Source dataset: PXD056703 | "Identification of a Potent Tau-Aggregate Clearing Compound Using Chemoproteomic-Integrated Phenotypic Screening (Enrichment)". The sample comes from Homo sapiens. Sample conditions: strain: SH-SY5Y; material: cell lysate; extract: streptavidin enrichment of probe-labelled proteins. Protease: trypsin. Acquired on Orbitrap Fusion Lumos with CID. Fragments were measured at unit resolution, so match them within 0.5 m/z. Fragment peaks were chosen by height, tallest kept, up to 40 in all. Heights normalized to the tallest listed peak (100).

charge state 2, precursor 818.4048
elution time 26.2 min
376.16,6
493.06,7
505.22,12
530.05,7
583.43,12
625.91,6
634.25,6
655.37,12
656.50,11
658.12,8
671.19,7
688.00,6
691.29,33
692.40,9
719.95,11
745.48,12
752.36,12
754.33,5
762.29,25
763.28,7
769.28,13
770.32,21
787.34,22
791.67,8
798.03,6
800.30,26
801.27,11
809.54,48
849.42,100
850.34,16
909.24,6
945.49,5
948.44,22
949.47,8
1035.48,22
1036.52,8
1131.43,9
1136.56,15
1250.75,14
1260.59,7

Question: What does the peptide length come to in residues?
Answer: Its length is 15 residues.

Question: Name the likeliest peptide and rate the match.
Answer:
#1 GAAGENTSVSAGEEK[TMT6plex] [secure, 99%]

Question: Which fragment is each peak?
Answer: 376.16 -> y(1); 505.22 -> y(2); 625.91 -> y(10)²⁺; 634.25 -> y(3); 671.19 -> b(8)-NH3; 691.29 -> y(4); 692.40 -> y(4) 13C; 745.48 -> y(13)-H2O²⁺; 754.33 -> y(13)²⁺; 762.29 -> y(5); 763.28 -> y(5) 13C; 769.28 -> b(9)-H2O; 770.32 -> b(9)-NH3; 787.34 -> b(9); 809.54 -> precursor-H2O²⁺; 849.42 -> y(6); 850.34 -> y(6) 13C; 945.49 -> b(11); 948.44 -> y(7); 949.47 -> y(7) 13C; 1035.48 -> y(8); 1036.52 -> y(8) 13C; 1131.43 -> b(13); 1136.56 -> y(9); 1250.75 -> y(10); 1260.59 -> b(14)

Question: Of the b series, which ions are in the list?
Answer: b9, b11, b13 and b14.

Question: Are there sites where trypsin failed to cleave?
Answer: Zero missed sites.